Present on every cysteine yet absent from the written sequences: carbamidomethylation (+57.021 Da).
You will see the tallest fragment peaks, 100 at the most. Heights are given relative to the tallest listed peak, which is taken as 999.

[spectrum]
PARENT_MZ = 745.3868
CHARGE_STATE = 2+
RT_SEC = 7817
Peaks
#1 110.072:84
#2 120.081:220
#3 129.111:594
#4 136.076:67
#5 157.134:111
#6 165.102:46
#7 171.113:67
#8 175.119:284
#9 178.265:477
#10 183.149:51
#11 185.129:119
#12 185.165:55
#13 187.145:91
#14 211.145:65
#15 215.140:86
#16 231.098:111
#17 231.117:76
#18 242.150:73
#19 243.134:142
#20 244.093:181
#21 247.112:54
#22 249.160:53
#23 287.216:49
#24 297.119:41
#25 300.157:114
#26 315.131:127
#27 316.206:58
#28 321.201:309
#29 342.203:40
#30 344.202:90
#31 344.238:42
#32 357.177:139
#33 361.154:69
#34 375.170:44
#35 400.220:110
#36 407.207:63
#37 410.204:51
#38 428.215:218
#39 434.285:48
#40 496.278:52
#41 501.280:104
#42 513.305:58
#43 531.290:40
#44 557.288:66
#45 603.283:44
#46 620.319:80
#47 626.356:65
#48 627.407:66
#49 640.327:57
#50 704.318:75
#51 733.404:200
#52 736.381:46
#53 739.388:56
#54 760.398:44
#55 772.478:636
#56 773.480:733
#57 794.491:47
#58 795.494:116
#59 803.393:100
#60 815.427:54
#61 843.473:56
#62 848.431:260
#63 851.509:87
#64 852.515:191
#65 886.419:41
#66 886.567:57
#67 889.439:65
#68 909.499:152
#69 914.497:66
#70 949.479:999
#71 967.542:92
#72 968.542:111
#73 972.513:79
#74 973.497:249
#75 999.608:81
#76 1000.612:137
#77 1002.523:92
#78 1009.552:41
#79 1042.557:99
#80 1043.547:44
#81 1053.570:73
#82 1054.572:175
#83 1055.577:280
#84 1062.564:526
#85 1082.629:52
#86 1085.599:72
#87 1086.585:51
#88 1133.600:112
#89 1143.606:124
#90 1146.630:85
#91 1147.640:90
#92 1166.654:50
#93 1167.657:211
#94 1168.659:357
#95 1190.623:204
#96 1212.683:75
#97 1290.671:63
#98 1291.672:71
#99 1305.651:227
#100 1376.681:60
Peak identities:
175.119 y1 +R
407.207 y3 +MT
620.319 y5 +NV
733.404 y6 +L
848.431 y7 +D
949.479 y8 +T
1062.564 y9 +I
1133.600 y10 +A
1190.623 y11 +G
1305.651 y12 +D
1376.681 y13 +A
185.129 b2 +LA
300.157 b3 +D
357.177 b4 +G
428.215 b5 +A
410.204 b5-H2O
157.134 a2
400.220 a5
736.381 p-H2O²⁺
242.150 internal GAI
244.093 internal ADG
315.131 internal ADGA
Top candidate: LADGAITDLNVMTR (secure)
Modified residues: none
Elemental formula: C62H108N18O22S
Calculated monoisotopic mass: 1488.7606 Da
Precursor mass error: -1.1 ppm
Intensity explained: 32%
Taxon: Rhizobium etli
Observed mass: 1488.759 Da
Residues the ladder does not order: N10-V11, M12-T13

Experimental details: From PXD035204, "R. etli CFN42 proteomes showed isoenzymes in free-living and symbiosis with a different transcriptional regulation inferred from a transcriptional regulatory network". Derived from Rhizobium etli CFN 42. Sample details: strain: CFN42; material: free-living cells; setting: free-living culture; time: 6 h growth; medium: minimal medium with ammonium chloride and succinate. The protease used was trypsin. Fragmentation: HCD; instrument: LTQ.